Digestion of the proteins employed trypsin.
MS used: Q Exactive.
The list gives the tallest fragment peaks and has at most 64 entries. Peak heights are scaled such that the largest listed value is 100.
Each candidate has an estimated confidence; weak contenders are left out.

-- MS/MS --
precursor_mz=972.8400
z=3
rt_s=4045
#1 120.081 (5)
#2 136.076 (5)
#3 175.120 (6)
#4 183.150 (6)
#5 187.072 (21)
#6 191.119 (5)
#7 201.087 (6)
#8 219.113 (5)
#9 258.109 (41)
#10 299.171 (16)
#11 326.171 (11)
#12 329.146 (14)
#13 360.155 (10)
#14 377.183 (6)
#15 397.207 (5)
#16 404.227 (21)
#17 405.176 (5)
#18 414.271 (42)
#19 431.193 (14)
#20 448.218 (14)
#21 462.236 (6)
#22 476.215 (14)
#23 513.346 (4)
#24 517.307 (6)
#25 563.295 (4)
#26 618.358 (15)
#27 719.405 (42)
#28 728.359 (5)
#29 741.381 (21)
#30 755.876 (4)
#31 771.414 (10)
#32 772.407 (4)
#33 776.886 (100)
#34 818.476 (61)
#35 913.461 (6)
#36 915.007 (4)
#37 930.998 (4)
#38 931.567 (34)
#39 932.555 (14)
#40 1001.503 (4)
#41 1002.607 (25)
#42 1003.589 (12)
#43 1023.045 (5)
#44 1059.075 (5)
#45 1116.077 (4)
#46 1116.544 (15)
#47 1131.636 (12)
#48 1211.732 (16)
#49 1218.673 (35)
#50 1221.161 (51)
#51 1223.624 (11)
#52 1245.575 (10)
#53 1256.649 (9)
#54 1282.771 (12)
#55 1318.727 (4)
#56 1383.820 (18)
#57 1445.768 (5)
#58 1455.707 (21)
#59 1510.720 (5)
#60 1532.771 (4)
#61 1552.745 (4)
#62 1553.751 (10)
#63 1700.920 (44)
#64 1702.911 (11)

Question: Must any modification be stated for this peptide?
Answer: No.

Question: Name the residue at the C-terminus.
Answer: Arginine, R.

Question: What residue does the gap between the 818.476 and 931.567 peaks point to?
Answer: A gap of 113.091 fits leucine or isoleucine (L/I), residue mass 113.084.

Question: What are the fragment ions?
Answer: 818.476 (y8) | 1221.161 (y25(2+)) | 1700.920 (y18) | 719.405 (y7) | 258.109 (b3) | 1218.673 (y12) | 931.567 (y9) | 1002.607 (y10) | 404.227 (y4) | 187.072 (b2) | 618.358 (y6) | 448.218 (a5) | 476.215 (b5) | 1131.636 (y11) | 326.171 (int PLD) | 1256.649 (y26(2+)) | 517.307 (y5) | 201.087 (int EA) | 175.120 (y1) | 377.183 (a4) | 405.176 (b4) | 397.207 (int APLD) | 1445.768 (y15) | 191.119 (int AF-CO) | 120.081 (Imm-F) | 219.113 (int AF) | 1510.720 (b16-H2O) | 1023.045 (y21(2+)) | 755.876 (b16-H2O(2+)) | 915.007 (y19(2+)) | 1116.077 (y23(2+))

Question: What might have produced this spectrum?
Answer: GEAFAPLDASEKPASGAVSEAIVTTIGATR
Reliability: 99%
Alternative assignments: none close

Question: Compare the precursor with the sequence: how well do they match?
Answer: The error is +3.6 ppm relative to the theoretical m/z of 972.8365.

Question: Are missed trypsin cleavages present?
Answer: The peptide contains none.

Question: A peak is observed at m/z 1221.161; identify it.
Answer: It is y25(2+) at m/z 1221.161: the last 25 residues (PLDASEKPASGAVSEAIVTTIGATR), charge 2+.

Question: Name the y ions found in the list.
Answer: y1, y4, y5, y6, y7, y8, y9, y10, y11, y12, y15, y18, y19, y21, y23, y25 and y26.